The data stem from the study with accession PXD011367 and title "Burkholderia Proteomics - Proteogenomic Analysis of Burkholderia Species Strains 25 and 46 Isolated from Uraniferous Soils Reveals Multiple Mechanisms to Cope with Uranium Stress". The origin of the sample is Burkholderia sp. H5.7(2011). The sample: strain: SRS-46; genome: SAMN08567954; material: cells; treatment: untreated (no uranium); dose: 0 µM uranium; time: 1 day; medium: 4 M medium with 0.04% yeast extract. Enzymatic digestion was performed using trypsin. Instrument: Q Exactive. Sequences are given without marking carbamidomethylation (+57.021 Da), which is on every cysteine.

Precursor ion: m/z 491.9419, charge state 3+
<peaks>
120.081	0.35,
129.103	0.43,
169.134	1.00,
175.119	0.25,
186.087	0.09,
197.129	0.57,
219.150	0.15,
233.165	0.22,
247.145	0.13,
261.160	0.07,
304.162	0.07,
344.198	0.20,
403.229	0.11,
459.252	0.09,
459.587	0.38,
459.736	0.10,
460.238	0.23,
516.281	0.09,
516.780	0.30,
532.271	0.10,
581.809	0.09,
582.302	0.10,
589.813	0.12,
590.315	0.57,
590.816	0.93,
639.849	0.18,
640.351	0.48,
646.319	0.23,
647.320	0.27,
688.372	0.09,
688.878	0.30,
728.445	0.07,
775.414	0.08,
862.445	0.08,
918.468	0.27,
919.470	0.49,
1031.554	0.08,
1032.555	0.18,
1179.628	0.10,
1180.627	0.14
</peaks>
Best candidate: VPVFLGSKNEVER
Probability correct: 0.99
Mods: none; Formula: C66H108N18O20; Calculated monoisotopic mass: 1472.7987 Da; Bonds covered: 9 of 12; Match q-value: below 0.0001; Neutral mass: 1472.804 Da
Fragment matches: 169.134 = a2; 197.129 = b2; 120.081 = immonium F; 918.468 = y8; 175.119 = y1; 646.319 = y5; 344.198 = int. PVF; 589.813 = y10^2+; 403.229 = y3; 459.736 = y8^2+; 532.271 = y4; 516.281 = y9^2+; 1031.554 = y9; 304.162 = y2